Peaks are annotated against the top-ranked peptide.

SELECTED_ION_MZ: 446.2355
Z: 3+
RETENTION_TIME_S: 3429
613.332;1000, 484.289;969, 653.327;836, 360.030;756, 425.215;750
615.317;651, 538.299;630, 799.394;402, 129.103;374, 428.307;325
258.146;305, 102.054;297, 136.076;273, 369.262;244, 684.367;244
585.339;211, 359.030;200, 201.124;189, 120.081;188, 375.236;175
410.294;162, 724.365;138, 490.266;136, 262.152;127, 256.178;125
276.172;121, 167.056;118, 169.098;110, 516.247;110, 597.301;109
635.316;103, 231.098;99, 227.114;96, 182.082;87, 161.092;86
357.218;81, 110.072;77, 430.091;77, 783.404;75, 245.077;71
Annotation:
182.082: y1
425.215: y3
538.299: y4
653.327: y5
724.365: y6
256.178: b2
369.262: b3
484.289: b4
613.332: b5
684.367: b6
799.394: b7
635.316: y5-H2O
585.339: a5
201.124: int LS
245.077: int DE
102.054: Imm-E
136.076: Imm-Y
Interpretation: RVLDEADLSRY
Assignment confidence: 99%
Lower-ranked matches: none in contention
Formula: C57H93N17O20
Matched intensity: 59%

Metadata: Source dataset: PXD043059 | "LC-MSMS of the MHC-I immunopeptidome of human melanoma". The biological source of the sample is Homo sapiens. Experimental condition: extract: MHC class I immunoprecipitated peptides. The peptides were analyzed without enzymatic digestion. These spectra were measured on orbitrap.